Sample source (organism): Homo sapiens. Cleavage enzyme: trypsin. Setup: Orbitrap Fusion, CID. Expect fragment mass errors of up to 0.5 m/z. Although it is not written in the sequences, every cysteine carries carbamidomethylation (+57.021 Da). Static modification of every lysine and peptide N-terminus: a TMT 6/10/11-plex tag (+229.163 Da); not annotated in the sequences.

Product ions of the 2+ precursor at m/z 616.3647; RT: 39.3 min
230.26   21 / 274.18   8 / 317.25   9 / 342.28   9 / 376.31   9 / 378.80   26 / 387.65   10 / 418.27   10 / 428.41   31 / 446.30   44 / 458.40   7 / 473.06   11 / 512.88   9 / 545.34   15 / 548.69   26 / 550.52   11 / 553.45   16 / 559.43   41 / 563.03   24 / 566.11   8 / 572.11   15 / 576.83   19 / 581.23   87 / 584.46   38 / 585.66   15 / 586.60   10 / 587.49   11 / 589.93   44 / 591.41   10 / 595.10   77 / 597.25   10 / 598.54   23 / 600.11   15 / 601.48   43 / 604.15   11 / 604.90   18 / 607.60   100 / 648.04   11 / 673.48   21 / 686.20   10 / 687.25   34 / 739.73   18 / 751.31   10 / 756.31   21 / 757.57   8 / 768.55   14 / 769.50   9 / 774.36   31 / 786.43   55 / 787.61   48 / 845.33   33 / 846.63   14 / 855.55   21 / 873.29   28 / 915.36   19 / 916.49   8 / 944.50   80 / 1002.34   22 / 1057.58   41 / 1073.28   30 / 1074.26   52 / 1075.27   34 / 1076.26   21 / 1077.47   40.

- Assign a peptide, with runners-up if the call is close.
  - SEIQSVALR: almost certain, 99%

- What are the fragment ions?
  317.25 [b1]; 418.27 [a2]; 446.30 [b2]; 545.34 [y5]; 559.43 [b3]; 607.60 [precursor-H2O++]; 673.48 [y6]; 687.25 [b4]; 756.31 [b5-H2O]; 757.57 [b5-NH3]; 774.36 [b5]; 786.43 [y7]; 855.55 [b6-H2O]; 873.29 [b6]; 915.36 [y8]; 916.49 [y8 13C]; 944.50 [b7]; 1057.58 [b8]

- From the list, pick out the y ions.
  y5, y6, y7 and y8.

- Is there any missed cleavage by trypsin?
  No.

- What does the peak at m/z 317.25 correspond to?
  Peak m/z 317.25 -> b1: the first residue (S), charge 1+.

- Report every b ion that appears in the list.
  b1, b2, b3, b4, b5, b6, b7 and b8.